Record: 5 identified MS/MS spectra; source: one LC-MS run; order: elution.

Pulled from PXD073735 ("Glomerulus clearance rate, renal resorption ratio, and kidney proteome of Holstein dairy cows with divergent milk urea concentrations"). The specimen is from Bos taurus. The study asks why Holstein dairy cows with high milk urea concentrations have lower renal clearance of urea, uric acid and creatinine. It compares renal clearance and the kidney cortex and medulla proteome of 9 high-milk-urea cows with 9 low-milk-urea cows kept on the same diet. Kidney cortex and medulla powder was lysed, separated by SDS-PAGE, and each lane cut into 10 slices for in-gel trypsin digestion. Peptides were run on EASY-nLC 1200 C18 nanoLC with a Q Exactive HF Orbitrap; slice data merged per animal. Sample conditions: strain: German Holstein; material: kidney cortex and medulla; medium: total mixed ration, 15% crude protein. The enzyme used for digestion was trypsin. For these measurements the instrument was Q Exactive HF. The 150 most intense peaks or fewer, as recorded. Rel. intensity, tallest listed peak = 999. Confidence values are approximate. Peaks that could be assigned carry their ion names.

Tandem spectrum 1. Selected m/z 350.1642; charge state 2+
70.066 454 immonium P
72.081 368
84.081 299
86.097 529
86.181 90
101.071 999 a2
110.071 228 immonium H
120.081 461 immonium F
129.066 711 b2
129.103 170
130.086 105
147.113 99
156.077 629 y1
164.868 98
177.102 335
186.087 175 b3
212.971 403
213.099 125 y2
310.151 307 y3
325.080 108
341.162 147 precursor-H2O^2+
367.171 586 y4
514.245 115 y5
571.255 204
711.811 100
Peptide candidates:
- GAGFGPGH | almost certain
Molecular formula: C31H42N10O9
Neutral mass: 698.314 Da
Cleavage: one end was not made by the enzyme
Residues whose order the peaks leave open: G1-A2

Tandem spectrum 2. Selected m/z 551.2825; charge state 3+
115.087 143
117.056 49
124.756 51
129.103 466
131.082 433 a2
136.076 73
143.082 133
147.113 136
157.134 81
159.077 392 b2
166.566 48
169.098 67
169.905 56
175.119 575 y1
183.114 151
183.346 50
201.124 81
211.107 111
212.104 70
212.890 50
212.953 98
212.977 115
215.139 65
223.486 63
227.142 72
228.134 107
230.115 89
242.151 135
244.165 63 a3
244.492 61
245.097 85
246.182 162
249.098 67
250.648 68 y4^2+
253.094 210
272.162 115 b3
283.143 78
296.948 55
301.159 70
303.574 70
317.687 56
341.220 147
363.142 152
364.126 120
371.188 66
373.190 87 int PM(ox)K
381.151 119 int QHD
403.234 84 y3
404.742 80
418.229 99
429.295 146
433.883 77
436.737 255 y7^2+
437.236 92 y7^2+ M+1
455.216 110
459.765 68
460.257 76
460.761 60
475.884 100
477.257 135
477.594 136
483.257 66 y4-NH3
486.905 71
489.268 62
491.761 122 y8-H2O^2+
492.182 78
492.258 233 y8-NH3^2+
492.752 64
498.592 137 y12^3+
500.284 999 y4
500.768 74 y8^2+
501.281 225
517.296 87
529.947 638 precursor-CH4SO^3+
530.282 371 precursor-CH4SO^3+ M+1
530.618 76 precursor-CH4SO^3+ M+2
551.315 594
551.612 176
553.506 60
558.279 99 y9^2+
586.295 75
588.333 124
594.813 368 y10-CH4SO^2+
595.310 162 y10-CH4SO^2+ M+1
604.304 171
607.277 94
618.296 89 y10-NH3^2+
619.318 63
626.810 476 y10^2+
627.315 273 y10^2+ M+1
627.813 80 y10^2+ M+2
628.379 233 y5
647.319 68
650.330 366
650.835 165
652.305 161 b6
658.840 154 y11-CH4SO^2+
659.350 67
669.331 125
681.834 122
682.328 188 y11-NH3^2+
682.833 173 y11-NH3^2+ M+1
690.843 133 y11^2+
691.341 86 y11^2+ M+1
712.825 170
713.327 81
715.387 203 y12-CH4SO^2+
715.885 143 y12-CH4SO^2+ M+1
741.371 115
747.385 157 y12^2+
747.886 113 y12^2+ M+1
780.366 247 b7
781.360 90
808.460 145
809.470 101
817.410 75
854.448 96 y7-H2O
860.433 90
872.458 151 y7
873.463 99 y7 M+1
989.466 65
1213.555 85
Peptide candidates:
- SAIQHDQPM(ox)KPLDR | highly likely
Molecular formula: C69H114N22O23S
Neutral mass: 1650.826 Da
Cleavage: one end was not made by the enzyme
Residues whose order the peaks leave open: S1-A2, P8-M9, L12-D13

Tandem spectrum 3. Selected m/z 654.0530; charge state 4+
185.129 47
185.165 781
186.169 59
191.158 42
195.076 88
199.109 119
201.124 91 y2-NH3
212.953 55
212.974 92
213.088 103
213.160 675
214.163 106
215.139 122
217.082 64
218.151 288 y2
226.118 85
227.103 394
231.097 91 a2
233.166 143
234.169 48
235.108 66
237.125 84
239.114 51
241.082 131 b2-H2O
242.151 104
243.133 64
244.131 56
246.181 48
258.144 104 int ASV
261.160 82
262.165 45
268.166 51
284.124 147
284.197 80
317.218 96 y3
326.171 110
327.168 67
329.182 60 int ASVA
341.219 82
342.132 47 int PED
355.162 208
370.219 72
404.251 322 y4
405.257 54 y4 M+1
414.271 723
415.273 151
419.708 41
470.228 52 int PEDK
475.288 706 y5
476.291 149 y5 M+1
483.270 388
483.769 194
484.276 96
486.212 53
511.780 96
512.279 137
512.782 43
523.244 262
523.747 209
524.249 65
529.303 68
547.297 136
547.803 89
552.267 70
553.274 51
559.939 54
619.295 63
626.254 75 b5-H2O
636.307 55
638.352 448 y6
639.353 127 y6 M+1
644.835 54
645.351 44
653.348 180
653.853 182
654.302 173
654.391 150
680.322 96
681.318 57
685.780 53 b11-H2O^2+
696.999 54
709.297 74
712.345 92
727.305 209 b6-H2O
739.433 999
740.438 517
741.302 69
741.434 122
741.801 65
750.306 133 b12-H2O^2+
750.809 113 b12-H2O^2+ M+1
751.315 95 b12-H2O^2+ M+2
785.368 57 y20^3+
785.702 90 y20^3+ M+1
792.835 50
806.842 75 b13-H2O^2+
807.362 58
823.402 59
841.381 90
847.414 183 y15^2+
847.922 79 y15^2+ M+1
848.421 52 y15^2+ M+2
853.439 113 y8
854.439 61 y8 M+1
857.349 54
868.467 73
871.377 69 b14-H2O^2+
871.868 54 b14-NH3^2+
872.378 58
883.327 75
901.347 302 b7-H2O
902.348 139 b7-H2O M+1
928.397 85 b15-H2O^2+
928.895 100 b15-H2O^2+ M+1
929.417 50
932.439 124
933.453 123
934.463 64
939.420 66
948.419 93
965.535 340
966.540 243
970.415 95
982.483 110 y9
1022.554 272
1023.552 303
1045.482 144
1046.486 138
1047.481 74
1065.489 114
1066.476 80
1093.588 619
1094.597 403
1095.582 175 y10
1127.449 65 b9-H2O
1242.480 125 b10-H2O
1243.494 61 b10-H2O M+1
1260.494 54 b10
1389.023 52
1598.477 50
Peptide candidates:
- EEFTHTC(pam)PEDKEIENTYASVAK with an M+1 precursor | almost certain
Molecular formula: C112H170N28O42S
Neutral mass: 2612.183 Da (M+1 peak)
Residues whose order the peaks leave open: F3-C7, P8-D10, K11-E12, N15-T16, A21-K22

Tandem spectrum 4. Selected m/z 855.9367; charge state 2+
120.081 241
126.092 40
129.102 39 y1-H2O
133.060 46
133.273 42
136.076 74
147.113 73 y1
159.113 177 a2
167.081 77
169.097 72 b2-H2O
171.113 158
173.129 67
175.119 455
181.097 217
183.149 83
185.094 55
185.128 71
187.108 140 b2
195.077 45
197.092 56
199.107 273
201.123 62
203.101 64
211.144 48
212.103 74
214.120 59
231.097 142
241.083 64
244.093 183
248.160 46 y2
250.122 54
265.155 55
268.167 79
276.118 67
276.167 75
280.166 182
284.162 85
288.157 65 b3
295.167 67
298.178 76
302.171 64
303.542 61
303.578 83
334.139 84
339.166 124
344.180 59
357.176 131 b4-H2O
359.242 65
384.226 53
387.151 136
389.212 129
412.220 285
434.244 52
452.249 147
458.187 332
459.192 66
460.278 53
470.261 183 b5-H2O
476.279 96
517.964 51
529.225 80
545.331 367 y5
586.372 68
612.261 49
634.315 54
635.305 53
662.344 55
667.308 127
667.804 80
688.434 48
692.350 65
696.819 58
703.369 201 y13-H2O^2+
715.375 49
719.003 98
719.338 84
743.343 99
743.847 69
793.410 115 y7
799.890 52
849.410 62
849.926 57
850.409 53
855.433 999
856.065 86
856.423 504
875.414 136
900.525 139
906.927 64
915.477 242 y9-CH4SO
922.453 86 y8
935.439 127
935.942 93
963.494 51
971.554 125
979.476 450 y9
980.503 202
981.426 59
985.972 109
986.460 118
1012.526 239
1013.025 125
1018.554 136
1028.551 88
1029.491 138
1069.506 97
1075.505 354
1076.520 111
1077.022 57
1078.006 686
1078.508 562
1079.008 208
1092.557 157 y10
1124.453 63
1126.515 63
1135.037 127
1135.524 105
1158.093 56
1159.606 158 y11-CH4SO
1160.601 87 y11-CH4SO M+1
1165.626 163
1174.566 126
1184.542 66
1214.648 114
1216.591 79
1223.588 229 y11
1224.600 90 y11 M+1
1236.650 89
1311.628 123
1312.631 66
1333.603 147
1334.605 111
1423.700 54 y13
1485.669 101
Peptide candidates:
- SVTSLMLGETM(ox)PSITK | almost certain
Molecular formula: C72H127N17O26S2
Neutral mass: 1709.859 Da
Cleavage: one end was not made by the enzyme
Residues whose order the peaks leave open: S1-V2, S4-L5, T10-M11, P12-I14

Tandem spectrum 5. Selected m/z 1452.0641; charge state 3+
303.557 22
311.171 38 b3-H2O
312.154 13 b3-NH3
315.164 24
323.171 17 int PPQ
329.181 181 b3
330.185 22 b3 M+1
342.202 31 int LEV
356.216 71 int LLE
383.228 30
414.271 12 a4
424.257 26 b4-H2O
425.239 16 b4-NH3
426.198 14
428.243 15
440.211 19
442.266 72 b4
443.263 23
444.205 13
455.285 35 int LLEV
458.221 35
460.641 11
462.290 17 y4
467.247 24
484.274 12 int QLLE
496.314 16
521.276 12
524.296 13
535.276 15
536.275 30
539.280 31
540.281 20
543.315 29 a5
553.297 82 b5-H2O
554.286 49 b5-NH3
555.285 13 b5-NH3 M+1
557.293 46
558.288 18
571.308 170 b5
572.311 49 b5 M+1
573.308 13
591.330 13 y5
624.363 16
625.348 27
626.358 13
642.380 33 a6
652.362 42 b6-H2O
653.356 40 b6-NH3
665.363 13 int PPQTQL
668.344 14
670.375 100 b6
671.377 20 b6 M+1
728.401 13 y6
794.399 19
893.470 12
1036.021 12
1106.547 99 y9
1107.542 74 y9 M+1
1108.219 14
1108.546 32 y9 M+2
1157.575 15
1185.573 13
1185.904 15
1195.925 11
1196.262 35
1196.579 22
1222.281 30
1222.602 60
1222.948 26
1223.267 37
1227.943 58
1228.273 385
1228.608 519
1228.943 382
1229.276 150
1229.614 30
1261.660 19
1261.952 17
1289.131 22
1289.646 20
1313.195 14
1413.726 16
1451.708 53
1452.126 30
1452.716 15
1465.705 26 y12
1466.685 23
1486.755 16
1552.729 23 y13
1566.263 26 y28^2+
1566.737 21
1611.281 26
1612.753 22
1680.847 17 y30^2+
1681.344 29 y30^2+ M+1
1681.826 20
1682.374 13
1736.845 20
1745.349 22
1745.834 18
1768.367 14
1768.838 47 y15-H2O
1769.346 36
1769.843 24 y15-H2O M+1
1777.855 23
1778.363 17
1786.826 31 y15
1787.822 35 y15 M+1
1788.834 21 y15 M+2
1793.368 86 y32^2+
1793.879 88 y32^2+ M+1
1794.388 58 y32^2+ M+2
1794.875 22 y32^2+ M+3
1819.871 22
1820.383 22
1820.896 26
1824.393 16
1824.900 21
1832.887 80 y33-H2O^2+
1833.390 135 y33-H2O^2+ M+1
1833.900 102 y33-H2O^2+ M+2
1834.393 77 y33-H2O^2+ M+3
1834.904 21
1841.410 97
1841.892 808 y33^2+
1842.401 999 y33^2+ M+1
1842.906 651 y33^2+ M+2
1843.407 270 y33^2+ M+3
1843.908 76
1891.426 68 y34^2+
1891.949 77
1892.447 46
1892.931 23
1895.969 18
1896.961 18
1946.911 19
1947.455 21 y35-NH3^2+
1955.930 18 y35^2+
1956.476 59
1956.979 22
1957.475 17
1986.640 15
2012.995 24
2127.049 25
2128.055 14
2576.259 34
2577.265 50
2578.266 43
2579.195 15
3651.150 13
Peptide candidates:
- SQLLEVPPQTQLEYTVTN(deam)LAGGPKPHSPFDSQYHETTLK with an M+2 precursor | highly likely
Molecular formula: C195H299N49O64
Neutral mass: 4353.170 Da (M+2 peak)
Residues whose order the peaks leave open: S1-L3, P8-Q9, T10-Q11, L12-K24, P25-H26, P28-D30, S31-Y33, T36-K39